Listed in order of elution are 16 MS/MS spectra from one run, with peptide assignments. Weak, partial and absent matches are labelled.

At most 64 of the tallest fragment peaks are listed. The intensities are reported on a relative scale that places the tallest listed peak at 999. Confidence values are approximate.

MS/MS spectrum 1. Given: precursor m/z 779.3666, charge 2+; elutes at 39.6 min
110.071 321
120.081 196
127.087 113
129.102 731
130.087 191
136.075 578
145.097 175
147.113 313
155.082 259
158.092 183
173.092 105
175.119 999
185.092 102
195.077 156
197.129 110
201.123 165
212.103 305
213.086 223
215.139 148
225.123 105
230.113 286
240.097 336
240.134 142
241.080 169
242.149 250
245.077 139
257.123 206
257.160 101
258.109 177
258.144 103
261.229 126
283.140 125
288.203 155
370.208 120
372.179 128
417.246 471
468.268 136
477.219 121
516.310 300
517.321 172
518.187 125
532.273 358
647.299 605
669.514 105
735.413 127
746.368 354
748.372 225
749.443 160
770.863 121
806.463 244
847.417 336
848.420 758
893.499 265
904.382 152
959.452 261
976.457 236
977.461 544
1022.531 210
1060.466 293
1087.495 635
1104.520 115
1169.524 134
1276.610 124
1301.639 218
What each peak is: 175.119 y(1), 468.268 y(3), 749.443 y(6), 806.463 y(7), 893.499 y(8), 1022.531 y(9), 258.109 b(2), 158.092 y(1)-17, 240.097 b(2)-18, 241.080 b(2)-17, 518.187 b(4)-18, 230.113 a(2), 770.863 prec-17^2+, 110.071 imm H, 136.075 imm Y
Peptide: QEYDESGPAIVH(+57.02)R
Confidence in the match: moderate
Neutral mass: 1556.719 Da

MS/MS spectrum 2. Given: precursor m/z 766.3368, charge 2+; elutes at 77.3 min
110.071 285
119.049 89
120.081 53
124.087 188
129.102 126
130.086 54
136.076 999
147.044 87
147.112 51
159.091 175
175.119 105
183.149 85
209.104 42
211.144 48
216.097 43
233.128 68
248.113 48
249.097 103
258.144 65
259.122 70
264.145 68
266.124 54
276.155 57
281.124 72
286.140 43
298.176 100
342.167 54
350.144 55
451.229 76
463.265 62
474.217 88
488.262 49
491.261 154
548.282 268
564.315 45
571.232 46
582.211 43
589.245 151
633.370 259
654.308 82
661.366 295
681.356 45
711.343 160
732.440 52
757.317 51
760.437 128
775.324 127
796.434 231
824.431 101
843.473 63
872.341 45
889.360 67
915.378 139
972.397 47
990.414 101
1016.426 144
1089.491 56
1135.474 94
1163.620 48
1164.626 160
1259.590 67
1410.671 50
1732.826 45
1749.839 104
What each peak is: 175.119 y(1), 582.211 y(4), 915.378 y(7), 1016.426 y(8), 1135.474 y(9)-18, 110.071 imm H, 136.076 imm Y
Peptide: E(-18.01)LPGHTGYLSC(+57.02)C(+57.02)R
Confidence in the match: very weak
Neutral mass: 1530.659 Da

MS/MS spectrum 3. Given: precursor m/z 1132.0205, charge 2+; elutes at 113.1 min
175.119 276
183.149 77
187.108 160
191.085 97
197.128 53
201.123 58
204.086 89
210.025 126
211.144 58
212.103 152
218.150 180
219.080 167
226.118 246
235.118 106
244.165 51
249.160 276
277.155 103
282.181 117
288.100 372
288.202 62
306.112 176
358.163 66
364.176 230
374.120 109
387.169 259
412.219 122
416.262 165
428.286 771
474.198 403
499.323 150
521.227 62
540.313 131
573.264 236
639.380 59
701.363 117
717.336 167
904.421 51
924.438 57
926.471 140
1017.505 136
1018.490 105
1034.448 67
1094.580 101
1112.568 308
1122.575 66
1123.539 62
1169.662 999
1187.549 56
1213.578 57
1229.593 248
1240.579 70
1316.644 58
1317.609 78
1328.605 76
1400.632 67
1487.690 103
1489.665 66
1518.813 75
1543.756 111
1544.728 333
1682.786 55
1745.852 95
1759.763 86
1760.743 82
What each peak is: 175.119 y(1), 288.202 y(2), 416.262 y(3), 904.421 y(7), 1017.505 y(8), 1229.593 y(10), 1316.644 y(11), 1543.756 y(14)
Peptide: IFC(+57.02)C(+57.02)HGGLSPDLQNMDQIR via the M+2 peak
Confidence in the match: strong
PTMs: carbamidomethylation on C3 and carbamidomethylation on C4
Calculated mass: 2260.0187 Da
Intensity explained: 11%
Backbone bonds with an ion: 8 of 18
Protein: Serine/threonine-protein phosphatase (G4V7P4)
Residues: 167-185
Neutral mass: 2262.026 Da (M+2 peak)

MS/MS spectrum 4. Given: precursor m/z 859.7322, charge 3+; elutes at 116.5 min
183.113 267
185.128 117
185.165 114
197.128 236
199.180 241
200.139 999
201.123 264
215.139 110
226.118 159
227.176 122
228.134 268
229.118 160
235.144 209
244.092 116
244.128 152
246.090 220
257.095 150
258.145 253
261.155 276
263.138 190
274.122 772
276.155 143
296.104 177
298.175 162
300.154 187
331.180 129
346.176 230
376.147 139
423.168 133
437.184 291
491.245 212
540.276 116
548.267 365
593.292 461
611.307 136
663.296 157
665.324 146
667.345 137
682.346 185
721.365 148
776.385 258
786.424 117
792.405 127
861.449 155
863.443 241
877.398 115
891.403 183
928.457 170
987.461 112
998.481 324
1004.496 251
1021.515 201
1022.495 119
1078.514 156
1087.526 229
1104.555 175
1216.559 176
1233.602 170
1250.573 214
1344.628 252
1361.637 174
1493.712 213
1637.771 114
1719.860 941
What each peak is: no ion series assigned
Peptide: no peptide assigned
Neutral mass: 2576.175 Da

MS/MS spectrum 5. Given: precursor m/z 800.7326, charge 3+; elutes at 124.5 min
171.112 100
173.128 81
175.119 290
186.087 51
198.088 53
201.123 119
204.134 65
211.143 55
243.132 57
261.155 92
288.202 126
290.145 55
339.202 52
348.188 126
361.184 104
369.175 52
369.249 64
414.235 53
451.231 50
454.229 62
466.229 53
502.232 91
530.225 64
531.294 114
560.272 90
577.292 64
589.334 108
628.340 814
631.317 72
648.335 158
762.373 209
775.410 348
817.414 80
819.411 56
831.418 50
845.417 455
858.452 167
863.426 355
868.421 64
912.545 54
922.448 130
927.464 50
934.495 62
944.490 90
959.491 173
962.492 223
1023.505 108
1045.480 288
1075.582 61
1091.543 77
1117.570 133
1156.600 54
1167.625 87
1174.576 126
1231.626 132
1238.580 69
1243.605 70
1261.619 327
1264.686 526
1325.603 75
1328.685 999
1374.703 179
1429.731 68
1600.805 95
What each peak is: 175.119 y(1), 290.145 y(2), 361.184 y(3), 531.294 y(5), 628.340 y(6), 775.410 y(7), 922.448 y(8), 1023.505 y(9), 1238.580 y(12), 1325.603 y(13), 414.235 b(3), 577.292 b(4), 648.335 b(5), 762.373 b(6), 863.426 b(7), 962.492 b(8), 1075.582 b(9), 858.452 y(8)-64, 959.491 y(9)-64, 1117.570 y(11)-64, 1261.619 y(13)-64, 1374.703 y(14)-64, 868.421 y(17)-17^2+, 560.272 b(4)-17, 631.317 b(5)-17, 845.417 b(7)-18, 944.490 b(8)-18, 934.495 a(8), 171.112 int GI, 173.128 int TV-28, 186.087 int AN, 201.123 int TV, 339.202 int PGIA, 454.229 int PGIAD
Peptide: (+57.02)-KDLYANTVLSGGTTM(+15.99)FPGIADR
Confidence in the match: moderate
Neutral mass: 2399.176 Da

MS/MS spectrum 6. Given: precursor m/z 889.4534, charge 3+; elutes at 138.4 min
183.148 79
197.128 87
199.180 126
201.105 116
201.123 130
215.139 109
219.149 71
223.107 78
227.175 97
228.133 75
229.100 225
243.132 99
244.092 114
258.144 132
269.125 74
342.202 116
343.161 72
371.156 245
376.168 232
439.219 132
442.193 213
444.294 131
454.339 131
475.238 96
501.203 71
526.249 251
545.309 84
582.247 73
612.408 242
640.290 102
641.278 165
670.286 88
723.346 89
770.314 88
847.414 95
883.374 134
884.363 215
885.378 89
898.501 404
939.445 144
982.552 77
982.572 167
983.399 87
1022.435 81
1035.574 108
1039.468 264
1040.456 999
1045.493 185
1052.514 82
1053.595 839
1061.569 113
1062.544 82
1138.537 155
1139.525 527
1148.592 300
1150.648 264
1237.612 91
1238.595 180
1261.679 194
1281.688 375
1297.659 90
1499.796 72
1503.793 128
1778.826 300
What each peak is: 439.219 y(3), 526.249 y(4), 641.278 y(5), 770.314 y(6), 884.363 y(7), 1040.456 y(9), 1139.525 y(10), 1238.595 y(11), 454.339 b(4), 612.408 b(6), 982.552 b(10), 1053.595 b(11), 1150.648 b(12), 1281.688 b(13), 258.144 y(2)-18, 1022.435 y(9)-18, 1062.544 b(21)-17^2+, 199.180 int II-28, 201.105 int PM-28, 201.123 int IS, 227.175 int II, 229.100 int PM, 244.092 int NE, 343.161 int VNE, 371.156 int PSAD, 376.168 int PMF, 442.193 int PSADA, 475.238 int PMFV
Peptide: KVIISAPSADAPMFVVGVNEN(+0.98)SYEK
Confidence in the match: strong
PTMs: deamidation on N21
Calculated mass: 2665.3309 Da
Precursor mass error: +2.8 ppm
Intensity explained: 58%
Backbone bonds with an ion: 14 of 24
Neutral mass: 2665.338 Da

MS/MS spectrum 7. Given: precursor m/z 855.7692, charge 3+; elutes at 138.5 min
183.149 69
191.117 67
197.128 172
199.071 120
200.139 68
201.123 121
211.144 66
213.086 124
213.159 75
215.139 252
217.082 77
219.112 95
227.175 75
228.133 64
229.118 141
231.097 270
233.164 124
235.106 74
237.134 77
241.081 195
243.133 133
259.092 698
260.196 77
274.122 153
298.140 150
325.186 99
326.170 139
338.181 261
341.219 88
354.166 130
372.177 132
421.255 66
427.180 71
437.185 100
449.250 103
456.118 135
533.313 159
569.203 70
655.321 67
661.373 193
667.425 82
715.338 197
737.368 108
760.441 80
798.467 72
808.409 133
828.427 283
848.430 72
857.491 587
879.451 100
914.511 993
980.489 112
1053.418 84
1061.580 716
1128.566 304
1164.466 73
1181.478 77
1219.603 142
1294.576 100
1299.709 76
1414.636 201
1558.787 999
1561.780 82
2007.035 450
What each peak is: 341.219 y(3), 667.425 y(6), 798.467 y(7), 1219.603 y(10), 1558.787 y(13), 848.430 y(14)^2+, 2007.035 y(17), 217.082 b(2), 655.321 b(6), 199.071 b(2)-18, 298.140 b(3)-18, 427.180 b(4)-18, 449.250 int PLTH
Peptide: ESVELPLTHPELYEEMGIRPPK via the M+1 peak
Confidence in the match: strong
PTMs: none
Calculated mass: 2563.2992 Da
Intensity explained: 22%
Backbone bonds with an ion: 9 of 21
Neutral mass: 2564.286 Da (M+1 peak)

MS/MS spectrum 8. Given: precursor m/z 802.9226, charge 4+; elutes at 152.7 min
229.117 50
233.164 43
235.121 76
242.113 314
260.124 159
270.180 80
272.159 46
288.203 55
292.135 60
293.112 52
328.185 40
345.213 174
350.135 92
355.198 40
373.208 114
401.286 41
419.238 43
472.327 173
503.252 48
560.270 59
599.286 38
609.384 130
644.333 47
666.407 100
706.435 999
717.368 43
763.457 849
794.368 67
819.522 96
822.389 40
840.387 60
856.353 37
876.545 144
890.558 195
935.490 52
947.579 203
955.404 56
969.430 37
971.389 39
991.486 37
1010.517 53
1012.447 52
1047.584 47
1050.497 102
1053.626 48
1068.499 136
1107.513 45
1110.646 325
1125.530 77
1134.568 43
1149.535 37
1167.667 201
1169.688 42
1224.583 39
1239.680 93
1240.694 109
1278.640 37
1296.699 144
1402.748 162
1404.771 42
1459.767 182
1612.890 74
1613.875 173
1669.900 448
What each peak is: 288.203 y(2), 401.286 y(3), 472.327 y(4), 666.407 y(5), 763.457 y(6), 876.545 y(7), 947.579 y(8), 1110.646 y(9), 1167.667 y(10), 1296.699 y(11), 1459.767 y(12), 1669.900 y(14), 260.124 b(3), 373.208 b(4), 242.113 b(3)-18, 355.198 b(4)-18, 345.213 a(4), 229.117 int LD, 270.180 int GIV, 272.159 int TGI, 293.112 int YE, 328.185 int VLD, 350.135 int YEG, 503.252 int PIYE, 560.270 int PIYEG
Peptide: TTGIVLDSGDGVSHTVPIYEGYALPH(+57.02)AILR
Confidence in the match: very weak
Neutral mass: 3207.661 Da

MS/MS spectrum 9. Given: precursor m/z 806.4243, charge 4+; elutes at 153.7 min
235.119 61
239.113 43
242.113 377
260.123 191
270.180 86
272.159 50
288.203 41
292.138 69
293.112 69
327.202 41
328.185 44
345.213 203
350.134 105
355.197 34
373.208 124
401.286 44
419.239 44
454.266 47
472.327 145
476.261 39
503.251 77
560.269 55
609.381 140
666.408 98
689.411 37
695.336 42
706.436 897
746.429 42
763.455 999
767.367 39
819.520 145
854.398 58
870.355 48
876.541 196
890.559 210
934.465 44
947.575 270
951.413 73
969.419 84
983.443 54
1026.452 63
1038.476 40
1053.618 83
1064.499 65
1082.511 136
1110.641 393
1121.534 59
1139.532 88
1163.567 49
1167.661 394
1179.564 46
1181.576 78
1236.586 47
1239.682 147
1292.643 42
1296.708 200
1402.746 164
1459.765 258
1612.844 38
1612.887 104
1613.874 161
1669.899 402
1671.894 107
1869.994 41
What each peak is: 288.203 y(2), 401.286 y(3), 472.327 y(4), 609.381 y(5), 706.436 y(6), 819.520 y(7), 890.559 y(8), 1053.618 y(9), 1110.641 y(10), 1239.682 y(11), 1402.746 y(12), 1612.887 y(14), 260.123 b(3), 373.208 b(4), 689.411 y(6)-17, 242.113 b(3)-18, 355.197 b(4)-18, 454.266 b(5)-18, 345.213 a(4), 235.119 int PH, 270.180 int GIV, 272.159 int TGI, 293.112 int YE, 328.185 int VLD, 350.134 int YEG, 419.239 int ALPH, 503.251 int PIYE, 560.269 int PIYEG
Peptide: TTGIVLDSGDGVTH(+57.02)TVPIYEGYALPHAILR
Confidence in the match: very weak
Alternative assignments: TTGIVLDSGDGVTHTVPIYEGYALPH(+57.02)AILR (very weak); TTGIVLDSGDGVTHTVPIYE(+57.02)GYALPHAILR (very weak)
Neutral mass: 3221.668 Da

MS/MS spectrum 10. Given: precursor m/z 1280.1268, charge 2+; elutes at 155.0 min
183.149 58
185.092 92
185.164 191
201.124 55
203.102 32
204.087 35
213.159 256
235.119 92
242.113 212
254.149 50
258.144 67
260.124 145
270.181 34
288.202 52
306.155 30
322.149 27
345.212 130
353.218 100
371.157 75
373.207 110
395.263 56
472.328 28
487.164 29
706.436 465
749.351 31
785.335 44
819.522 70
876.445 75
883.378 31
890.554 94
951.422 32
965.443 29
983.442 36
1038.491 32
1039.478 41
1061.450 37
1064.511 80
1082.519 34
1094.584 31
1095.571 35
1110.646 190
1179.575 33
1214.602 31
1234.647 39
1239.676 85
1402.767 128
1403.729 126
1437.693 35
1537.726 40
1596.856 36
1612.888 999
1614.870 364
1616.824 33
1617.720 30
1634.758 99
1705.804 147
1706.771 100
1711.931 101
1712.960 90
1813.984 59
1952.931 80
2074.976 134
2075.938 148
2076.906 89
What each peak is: 1061.450 y(9), 1537.726 y(13), 1634.758 y(14), 1705.804 y(15), 2075.938 y(19), 1038.491 y(19)^2+, 213.159 b(2), 258.144 y(2)-18, 1617.720 y(14)-17, 395.263 b(4)-18, 185.164 a(2)
Peptide: VIISAPSADAPMFVVGVNENSYEK plus a sodium ion in place of a proton (+21.982 Da), site not determined
Confidence in the match: weak
Neutral mass: 2558.239 Da

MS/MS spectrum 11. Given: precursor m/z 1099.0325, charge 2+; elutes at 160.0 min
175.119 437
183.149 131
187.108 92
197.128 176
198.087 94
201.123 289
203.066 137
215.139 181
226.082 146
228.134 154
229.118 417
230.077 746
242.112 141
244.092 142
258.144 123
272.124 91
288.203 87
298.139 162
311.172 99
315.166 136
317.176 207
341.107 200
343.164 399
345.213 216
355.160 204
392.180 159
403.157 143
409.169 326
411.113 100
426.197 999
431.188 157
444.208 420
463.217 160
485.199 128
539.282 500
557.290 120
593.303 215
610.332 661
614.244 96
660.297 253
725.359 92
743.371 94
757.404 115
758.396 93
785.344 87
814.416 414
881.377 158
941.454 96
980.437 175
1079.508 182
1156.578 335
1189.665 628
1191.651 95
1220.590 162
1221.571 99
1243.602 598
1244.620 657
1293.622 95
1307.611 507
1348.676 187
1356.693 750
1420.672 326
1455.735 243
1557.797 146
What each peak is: 175.119 y(1), 610.332 y(6), 757.404 y(7), 1220.590 y(12), 1307.611 y(13), 1420.672 y(14), 229.118 b(2), 392.180 b(3), 463.217 b(4), 1293.622 b(13), 593.303 y(6)-17, 1156.578 y(12)-64, 1243.602 y(13)-64, 1356.693 y(14)-64, 660.297 b(6)-18, 201.123 a(2), 258.144 int LSG, 315.166 int NTV
Peptide: DLYANTVLSGGTTM(+15.99)FPGIAD(-18.01)R
Confidence in the match: strong
PTMs: oxidation on M14 and dehydration on D20
Calculated mass: 2196.0521 Da
Precursor mass error: -0.8 ppm
Intensity explained: 36%
Backbone bonds with an ion: 10 of 20
Protein: Actin-2 (P53471)
Residues: 293-313
Neutral mass: 2196.050 Da

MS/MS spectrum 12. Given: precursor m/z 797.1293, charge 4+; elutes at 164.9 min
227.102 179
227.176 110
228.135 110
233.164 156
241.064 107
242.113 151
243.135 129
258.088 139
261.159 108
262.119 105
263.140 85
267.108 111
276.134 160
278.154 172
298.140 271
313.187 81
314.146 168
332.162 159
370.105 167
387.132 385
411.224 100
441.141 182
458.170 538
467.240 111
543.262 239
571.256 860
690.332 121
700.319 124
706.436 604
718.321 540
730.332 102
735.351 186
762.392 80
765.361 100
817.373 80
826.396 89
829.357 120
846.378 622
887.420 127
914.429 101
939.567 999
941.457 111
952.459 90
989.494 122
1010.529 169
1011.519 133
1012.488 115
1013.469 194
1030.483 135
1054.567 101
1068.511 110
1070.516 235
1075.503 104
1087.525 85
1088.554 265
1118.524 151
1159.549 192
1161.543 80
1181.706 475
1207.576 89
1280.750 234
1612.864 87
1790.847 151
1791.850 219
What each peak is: 278.154 y(2), 1070.516 y(9), 1207.576 y(10), 258.088 b(2), 387.132 b(3), 458.170 b(4), 571.256 b(5), 718.321 b(6), 846.378 b(7), 817.373 y(15)-17^2+, 1161.543 y(21)-18^2+, 700.319 b(6)-18, 829.357 b(7)-17, 543.262 a(5), 228.135 int AGV, 298.140 int PEA, 332.162 int PSF, 411.224 int PEAL
Peptide: C(+57.02)PEALFQPSFLGM(+57.02)ESAGVHETTFNSIMK
Confidence in the match: very weak
Alternative assignments: C(+57.02)PEALFQPSFLGMESAGVH(+57.02)ETTFNSIMK (very weak); C(+57.02)PEALFQPSFLGME(+57.02)SAGVHETTFNSIMK (very weak)
Neutral mass: 3184.488 Da

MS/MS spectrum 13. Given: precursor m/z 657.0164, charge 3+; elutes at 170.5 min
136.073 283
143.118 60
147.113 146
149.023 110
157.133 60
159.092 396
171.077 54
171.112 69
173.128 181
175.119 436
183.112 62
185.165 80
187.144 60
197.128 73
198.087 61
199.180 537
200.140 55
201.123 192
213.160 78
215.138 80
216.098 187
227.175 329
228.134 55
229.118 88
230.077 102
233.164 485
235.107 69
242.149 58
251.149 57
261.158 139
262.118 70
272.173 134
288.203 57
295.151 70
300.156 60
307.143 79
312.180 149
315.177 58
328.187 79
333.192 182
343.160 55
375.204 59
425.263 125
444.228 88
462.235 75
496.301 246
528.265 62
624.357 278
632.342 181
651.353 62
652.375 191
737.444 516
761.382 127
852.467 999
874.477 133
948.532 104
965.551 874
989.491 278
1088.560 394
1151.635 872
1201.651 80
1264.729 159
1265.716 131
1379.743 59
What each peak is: 175.119 y(1), 312.180 y(2), 425.263 y(3), 496.301 y(4), 624.357 y(5), 737.444 y(6), 852.467 y(7), 965.551 y(8), 1151.635 y(9), 1264.729 y(10), 1379.743 y(11), 261.158 b(2), 375.204 b(3), 295.151 y(2)-17, 948.532 y(8)-17, 233.164 a(2), 198.087 int NT-18, 201.123 int N(+0.98)L-28, 216.098 int NT, 229.118 int N(+0.98)L, 230.077 int NN(+0.98), 242.149 int LQ, 251.149 int LH, 262.118 int FN, 343.160 int NN(+0.98)L, 159.092 imm W
Peptide: IFNTNN(+0.98)LWIDLQALHR
Confidence in the match: weak
Alternative assignments: IFNTNNLWIDLQALHR via the M+1 peak (very weak); IFNTN(+0.98)NLWIDLQALHR (very weak)
Protein: UTP--glucose-1-phosphate uridylyltransferase (A0A3Q0KM39)
Residues: 332-347
Neutral mass: 1968.027 Da

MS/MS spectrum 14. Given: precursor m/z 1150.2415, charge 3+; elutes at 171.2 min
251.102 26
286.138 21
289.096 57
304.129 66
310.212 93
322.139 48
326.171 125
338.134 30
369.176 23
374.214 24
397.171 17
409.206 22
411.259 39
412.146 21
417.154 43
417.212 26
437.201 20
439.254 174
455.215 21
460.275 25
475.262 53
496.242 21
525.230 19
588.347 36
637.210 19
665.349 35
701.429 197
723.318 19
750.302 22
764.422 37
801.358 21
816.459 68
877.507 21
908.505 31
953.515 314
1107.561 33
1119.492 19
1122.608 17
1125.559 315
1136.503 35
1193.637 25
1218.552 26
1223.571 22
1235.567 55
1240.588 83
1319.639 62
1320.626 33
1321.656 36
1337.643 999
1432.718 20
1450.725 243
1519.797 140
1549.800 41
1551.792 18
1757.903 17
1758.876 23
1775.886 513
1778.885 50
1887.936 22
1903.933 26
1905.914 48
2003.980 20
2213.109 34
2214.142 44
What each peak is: 374.214 y(3), 475.262 y(4), 588.347 y(5), 701.429 y(6), 816.459 y(7), 953.515 y(8), 1125.559 y(10), 1240.588 y(11), 1337.643 y(12), 1450.725 y(13), 1549.800 y(14), 1775.886 y(16), 2003.980 y(18), 2214.142 y(20), 1107.561 y(20)^2+, 322.139 b(3), 723.318 b(6), 1136.503 b(10), 1235.567 b(11), 1223.571 y(11)-17, 1319.639 y(12)-18, 1320.626 y(12)-17, 1432.718 y(13)-18, 1758.876 y(16)-17, 304.129 b(3)-18, 417.212 b(4)-18, 1218.552 b(11)-17, 286.138 int N(+0.98)GL, 289.096 int C(+57.02)Q, 310.212 int LVP, 326.171 int VEP, 417.154 int C(+57.02)QQ, 439.254 int PIVE, 455.215 int VEPE, 665.349 int PIVEPE
Peptide: YASIC(+57.02)QQN(+0.98)GLVPIVEPEVLPDGDHDLLTAQR
Confidence in the match: strong
Alternative assignments: YASIC(+57.02)QQ(+0.98)NGLVPIVEPEVLPDGDHDLLTAQR (very weak)
PTMs: carbamidomethylation on C5 and deamidation on N8
Calculated mass: 3447.6980 Da
Precursor mass error: +1.3 ppm
Intensity explained: 82%
Backbone bonds with an ion: 17 of 30
Protein: Fructose-bisphosphate aldolase (P53442)
Residues: 174-204
Neutral mass: 3447.703 Da

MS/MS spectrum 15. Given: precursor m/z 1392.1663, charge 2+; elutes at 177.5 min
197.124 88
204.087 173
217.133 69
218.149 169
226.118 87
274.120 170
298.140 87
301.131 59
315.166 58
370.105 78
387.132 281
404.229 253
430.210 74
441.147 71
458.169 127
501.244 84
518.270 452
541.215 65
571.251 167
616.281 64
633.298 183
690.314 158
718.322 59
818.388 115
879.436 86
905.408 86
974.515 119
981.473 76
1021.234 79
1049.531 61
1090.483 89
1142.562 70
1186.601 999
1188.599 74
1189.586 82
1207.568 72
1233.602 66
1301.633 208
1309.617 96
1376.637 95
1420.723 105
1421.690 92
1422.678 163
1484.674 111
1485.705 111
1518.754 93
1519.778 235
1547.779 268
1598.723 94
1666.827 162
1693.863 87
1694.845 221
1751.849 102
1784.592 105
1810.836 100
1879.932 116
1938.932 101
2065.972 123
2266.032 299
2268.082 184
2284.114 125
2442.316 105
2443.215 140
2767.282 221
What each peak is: 218.149 y(2), 404.229 y(3), 518.270 y(4), 633.298 y(5), 690.314 y(6), 818.388 y(8), 905.408 y(9), 1090.483 y(11), 226.118 b(3), 430.210 b(5), 974.515 b(9), 1186.601 b(11), 1693.863 b(15), 2266.032 b(22), 501.244 y(4)-17, 616.281 y(5)-17
Peptide: AGPFGQLFRPDNFVFGQSGAGN(+0.98)NWAK
Confidence in the match: moderate
Alternative assignments: AGPFGQLFRPDN(+0.98)FVFGQSGAGNNWAK (very weak)
Neutral mass: 2782.318 Da

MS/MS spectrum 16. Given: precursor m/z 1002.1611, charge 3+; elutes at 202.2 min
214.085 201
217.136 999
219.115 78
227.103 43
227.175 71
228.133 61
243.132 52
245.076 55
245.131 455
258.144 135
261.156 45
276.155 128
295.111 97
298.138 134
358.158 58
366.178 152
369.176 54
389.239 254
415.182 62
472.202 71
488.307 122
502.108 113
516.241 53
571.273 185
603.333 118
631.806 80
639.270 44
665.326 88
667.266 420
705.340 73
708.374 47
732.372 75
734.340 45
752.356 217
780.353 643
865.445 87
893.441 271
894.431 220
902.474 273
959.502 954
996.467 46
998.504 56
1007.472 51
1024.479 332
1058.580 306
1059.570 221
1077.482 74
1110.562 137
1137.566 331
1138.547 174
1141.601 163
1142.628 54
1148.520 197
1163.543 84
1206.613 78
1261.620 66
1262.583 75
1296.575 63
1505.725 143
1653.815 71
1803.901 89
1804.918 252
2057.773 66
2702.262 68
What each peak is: 276.155 y(2), 389.239 y(3), 488.307 y(4), 603.333 y(5), 732.372 y(6), 902.474 y(8), 959.502 y(9), 1058.580 y(10), 245.131 b(2), 1024.479 b(9), 1137.566 b(10), 1505.725 b(14), 258.144 y(2)-18, 1141.601 y(11)-64, 217.136 a(2), 219.115 int AF, 227.103 int PE, 227.175 int II, 228.133 int GGI, 243.132 int EL, 245.076 int ED, 295.111 int FM(+15.99), 298.138 int PEA, 358.158 int ELD, 366.178 int LDH, 369.176 int PEAA, 415.182 int IN(+0.98)GE, 516.241 int PEAAF
Peptide: MIIN(+0.98)GELDHIPEAAFFM(+15.99)VGGIEDVLEK
Confidence in the match: strong
PTMs: deamidation on N4 and oxidation on M17
Calculated mass: 3003.4609 Da
Precursor mass error: +0.2 ppm
Intensity explained: 55%
Backbone bonds with an ion: 12 of 26
Protein: ATP synthase subunit beta (A0A3Q0KEM2)
Residues: 482-508
Neutral mass: 3003.461 Da

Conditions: The sample was sourced from Schistosoma mansoni. Experimental condition: material: male posterior third (back end); time: adult, 45 days after mouse infection; sex: male. Proteolysis: trypsin.